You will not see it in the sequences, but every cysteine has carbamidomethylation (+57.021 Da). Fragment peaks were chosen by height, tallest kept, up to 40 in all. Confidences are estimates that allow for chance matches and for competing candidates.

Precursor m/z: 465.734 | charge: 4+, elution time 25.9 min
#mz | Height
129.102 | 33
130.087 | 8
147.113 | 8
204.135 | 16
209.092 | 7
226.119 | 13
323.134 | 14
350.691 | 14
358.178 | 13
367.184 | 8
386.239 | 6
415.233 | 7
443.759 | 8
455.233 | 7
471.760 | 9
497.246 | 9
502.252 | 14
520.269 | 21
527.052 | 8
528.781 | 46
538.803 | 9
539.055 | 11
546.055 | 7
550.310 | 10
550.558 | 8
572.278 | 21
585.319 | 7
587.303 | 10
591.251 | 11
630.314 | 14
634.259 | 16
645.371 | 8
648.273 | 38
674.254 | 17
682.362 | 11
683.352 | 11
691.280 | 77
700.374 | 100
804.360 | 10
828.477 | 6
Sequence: (carb)-GFRDDGLNNKPQRDGK
How sure: 99%
Alternative assignments: none found
Modifications: carbamylation on the N-terminus; Chemical formula: C76H122N28O27; Theoretical neutral mass: 1858.9034 Da; Bond coverage: 9 of 15; Protein: MAX gene-associated protein (MGA, Q8IWI9); Residues: 257-272; Species: Homo sapiens; Neutral mass: 1858.907 Da
Labelled peaks: 147.113 y1, 204.135 y2, 700.374 y6, 350.691 y6²⁺, 828.477 y7, 471.760 y8²⁺, 528.781 y9²⁺, 585.319 y10²⁺, 587.303 y15³⁺, 634.259 b5, 691.280 b6, 804.360 b7, 129.102 y1-H2O, 130.087 y1-NH3, 682.362 y6-H2O, 683.352 y6-NH3, 520.269 y9-NH3²⁺, 674.254 b6-NH3, 226.119 int PQ, 497.246 int PQRD

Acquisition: Organism of origin: Homo sapiens. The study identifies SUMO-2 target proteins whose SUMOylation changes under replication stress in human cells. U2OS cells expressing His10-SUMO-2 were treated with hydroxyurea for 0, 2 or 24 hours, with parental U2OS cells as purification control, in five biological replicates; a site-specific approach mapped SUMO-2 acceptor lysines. The sample: strain: U2OS; treatment: hydroxyurea; time: 2 h; extract: His10-SUMO-2 conjugate purification (denaturing). Enzyme: trypsin. Fragmented using HCD.